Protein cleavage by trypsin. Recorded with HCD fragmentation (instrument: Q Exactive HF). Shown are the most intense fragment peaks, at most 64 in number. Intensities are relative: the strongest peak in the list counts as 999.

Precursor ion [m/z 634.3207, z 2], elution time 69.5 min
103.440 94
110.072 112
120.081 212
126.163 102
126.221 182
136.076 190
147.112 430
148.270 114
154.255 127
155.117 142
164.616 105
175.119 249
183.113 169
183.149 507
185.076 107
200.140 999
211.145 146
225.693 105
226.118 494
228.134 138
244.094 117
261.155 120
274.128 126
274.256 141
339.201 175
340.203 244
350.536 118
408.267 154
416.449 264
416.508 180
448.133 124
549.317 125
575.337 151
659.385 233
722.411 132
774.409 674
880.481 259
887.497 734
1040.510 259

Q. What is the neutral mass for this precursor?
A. It is 1266.627 Da, since (m/z − 1.00728) × 2 gives that value.

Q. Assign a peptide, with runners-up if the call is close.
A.
* NLC[Carbamidomethyl]SAFSDLLK - secure, 99%

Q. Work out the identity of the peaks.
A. {"y1": 147.11, "y5": 575.34, "y6": 722.41, "y8": 880.48, "y9": 1040.51, "b2": 228.13, "a2": 200.14, "F immonium": 120.08}

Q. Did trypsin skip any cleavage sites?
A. Missed cleavages: none.